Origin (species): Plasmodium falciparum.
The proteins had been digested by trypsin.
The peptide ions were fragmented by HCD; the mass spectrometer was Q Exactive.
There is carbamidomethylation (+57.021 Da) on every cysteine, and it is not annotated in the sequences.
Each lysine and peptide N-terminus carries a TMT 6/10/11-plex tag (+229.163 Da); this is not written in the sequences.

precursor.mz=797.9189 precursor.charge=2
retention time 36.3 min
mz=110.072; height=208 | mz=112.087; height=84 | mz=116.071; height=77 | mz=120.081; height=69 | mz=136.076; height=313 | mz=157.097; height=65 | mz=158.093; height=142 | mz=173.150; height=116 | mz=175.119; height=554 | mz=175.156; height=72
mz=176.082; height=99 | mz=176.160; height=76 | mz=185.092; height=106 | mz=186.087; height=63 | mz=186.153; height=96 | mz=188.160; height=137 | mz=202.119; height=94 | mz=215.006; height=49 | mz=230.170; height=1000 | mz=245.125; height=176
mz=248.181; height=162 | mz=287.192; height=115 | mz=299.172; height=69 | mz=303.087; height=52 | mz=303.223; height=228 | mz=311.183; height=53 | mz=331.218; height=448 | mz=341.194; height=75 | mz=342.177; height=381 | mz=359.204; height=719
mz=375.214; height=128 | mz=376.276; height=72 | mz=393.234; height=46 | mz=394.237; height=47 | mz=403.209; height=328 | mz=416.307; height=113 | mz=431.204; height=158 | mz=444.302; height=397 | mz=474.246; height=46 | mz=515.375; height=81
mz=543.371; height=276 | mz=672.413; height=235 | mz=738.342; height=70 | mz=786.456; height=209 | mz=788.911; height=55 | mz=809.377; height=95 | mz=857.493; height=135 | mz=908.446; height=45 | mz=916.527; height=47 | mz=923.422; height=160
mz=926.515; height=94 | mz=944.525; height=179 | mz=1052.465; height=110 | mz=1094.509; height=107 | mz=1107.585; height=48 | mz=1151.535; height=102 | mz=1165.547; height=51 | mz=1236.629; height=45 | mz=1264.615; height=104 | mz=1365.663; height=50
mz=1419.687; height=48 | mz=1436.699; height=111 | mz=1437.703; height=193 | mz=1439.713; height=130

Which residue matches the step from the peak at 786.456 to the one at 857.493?
Here the gap is 71.037, a match for alanine (A) with its residue mass of 71.037.

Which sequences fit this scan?
1) TLVENASYEPSR, 99%

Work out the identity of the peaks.
y1: 175.119
y3: 359.204
y6: 738.342
y7: 809.377
y8: 923.422
y9: 1052.465
y10: 1151.535
y11: 1264.615
b1: 331.218
b2: 444.302
b3: 543.371
b4: 672.413
b5: 786.456
b6: 857.493
b7: 944.525
b8: 1107.585
b9: 1236.629
y1-NH3: 158.093
y2-NH3: 245.125
y3-H2O: 341.194
y3-NH3: 342.177
b7-H2O: 926.515
a1: 303.223
a2: 416.307
a3: 515.375
a7: 916.527
parent-H2O(2+): 788.911
int PS-CO: 157.097
int PS: 185.092
int NA: 186.087
immonium R-NH3: 112.087
immonium Y: 136.076
tag ion: 230.170

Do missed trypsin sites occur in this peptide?
Zero.